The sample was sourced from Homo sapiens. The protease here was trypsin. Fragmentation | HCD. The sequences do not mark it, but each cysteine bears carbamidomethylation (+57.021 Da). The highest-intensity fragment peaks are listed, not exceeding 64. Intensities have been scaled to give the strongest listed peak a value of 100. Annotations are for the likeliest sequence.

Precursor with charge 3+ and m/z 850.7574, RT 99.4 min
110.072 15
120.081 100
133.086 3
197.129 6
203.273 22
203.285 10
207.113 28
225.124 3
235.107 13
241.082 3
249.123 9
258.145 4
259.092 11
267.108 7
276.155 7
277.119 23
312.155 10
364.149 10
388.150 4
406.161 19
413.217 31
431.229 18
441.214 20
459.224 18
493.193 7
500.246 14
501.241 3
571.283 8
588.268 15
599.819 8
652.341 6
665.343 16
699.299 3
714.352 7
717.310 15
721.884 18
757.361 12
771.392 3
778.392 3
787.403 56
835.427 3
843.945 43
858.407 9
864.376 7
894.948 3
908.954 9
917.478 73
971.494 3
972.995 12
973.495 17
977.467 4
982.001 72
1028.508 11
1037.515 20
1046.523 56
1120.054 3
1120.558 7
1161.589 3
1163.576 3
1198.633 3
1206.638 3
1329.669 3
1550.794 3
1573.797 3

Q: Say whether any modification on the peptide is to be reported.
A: Reportable modification: yes; cyclisation to pyroglutamate on the N-terminus.

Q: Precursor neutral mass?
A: Taking the proton mass 1.00728 off the m/z and then multiplying by 3 gives 2549.250 Da.

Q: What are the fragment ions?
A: H immonium at 110.07, F immonium at 120.08, a2 at 197.13, y3(2+) at 207.11, b2 at 225.12, SF internal at 235.11, EE-18 internal at 241.08, FE-28 internal at 249.12, y2-18 at 258.15, EE internal at 259.09, HE internal at 267.11, y2 at 276.16, FE internal at 277.12, b3 at 312.16, SFE internal at 364.15, FEE-18 internal at 388.15, FEE internal at 406.16, y3 at 413.22, a4 at 431.23, b4-18 at 441.21, b4 at 459.22, SFEE internal at 493.19, y4 at 500.25, y5 at 571.28, b5 at 588.27, y10(2+) at 599.82, y11(2+) at 665.34, b6-18 at 699.30, b6 at 717.31, y12(2+) at 721.88, y6 at 757.36, y13-18(2+) at 778.39, y13(2+) at 787.40, y14-17(2+) at 835.43, y14(2+) at 843.95, y7 at 858.41, b7 at 864.38, y15(2+) at 917.48, y8 at 971.49, y16-18(2+) at 973.00, y16-17(2+) at 973.50, b8 at 977.47, y16(2+) at 982.00, y17-18(2+) at 1037.52, y17(2+) at 1046.52, y18(2+) at 1120.05, y18(2+) 13C at 1120.56, y19(2+) at 1163.58, y10 at 1198.63, y11 at 1329.67, y13 at 1573.80

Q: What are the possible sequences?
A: [Gln->pyro-Glu]-QLSFEEFIMLMARLTWASHEK
Reliability: 99%

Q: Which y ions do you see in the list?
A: y2, y3, y4, y5, y6, y7, y8, y10, y11, y12, y13, y14, y15, y16, y17, y18 and y19.

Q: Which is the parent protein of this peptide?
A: Protein S100-A9 (S100A9, P06702), residues 73 to 93.

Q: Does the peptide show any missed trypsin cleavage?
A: The enzyme failed to cut after R13, giving a count of 1.